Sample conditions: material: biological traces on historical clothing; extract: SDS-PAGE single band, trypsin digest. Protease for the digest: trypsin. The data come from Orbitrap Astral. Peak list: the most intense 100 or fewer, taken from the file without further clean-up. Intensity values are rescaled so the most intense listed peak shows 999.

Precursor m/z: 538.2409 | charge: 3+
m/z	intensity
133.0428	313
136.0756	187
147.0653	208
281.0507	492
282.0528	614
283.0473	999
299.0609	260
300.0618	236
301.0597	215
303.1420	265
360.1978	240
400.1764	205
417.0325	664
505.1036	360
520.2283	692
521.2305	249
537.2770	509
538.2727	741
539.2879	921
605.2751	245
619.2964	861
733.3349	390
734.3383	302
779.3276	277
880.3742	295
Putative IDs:
#1 YRNNGQTC[Carbamidomethyl]VC[Carbamidomethyl]ANR (confidence 99%)
Monoisotopic mass: 1611.6994 Da
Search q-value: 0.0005
Measured neutral mass: 1611.701 Da
Order taken from the database: Y1-G5, A11-R13
Peak labels: 360.1978 (y3), 520.2283 (y4), 619.2964 (y5), 779.3276 (y6), 880.3742 (y7), 605.2751 (b5), 303.1420 (b5++), 733.3349 (b6), 133.0428 (C(cam) immonium), 136.0756 (Y immonium), 521.2305 (y4 isotope), 734.3383 (b6 isotope)